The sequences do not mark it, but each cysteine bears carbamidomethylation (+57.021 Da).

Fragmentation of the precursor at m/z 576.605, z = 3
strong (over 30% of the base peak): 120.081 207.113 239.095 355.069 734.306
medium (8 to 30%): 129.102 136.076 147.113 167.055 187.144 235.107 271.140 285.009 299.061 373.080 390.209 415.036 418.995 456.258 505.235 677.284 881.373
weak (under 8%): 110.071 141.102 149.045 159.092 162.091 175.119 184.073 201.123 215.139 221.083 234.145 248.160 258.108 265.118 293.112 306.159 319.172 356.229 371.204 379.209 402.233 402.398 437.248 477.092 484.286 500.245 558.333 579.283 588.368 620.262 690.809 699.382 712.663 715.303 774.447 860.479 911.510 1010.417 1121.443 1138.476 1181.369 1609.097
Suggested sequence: SFLK[GG]QEFGGDDASGR [99%]
Modified residues: a diglycine remnant of ubiquitin on K4
Elemental formula: C73H110N22O27
Theoretical neutral mass: 1726.7911 Da
Intensity explained: 37%
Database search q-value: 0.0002
Source protein: Histidine-specific methyltransferase, SAM-dependent (A0A0F7SKU7)
Location: 749-763
Organism: Phaffia rhodozyma
Residues the ladder does not order: S1-F2, S13-G14
Explained peaks: Imm-F at 120.08, y(1) at 175.12, a(2) at 207.11, b(2) at 235.11, y(3) at 319.17, y(4) at 390.21, internal LK[GG]Q at 484.29, internal K[GG]QE at 500.25, y(5) at 505.24, y(6) at 620.26, y(7) at 677.28, y(12) 2+ at 690.81, y(8) at 734.31, y(9) at 881.37, y(10) at 1010.42, y(11)-NH3 at 1121.44, y(11) at 1138.48

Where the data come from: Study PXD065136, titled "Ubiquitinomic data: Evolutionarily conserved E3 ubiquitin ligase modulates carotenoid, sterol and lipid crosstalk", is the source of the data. The sample material stems from Phaffia rhodozyma. The sample: strain: CBS 6938; genotype: wild type; material: cells; time: 12 h culture; extract: K-ε-GG ubiquitin remnant peptide enrichment. Proteins were subjected to digestion with trypsin. Which instrument and fragmentation? Q Exactive HF-X and HCD.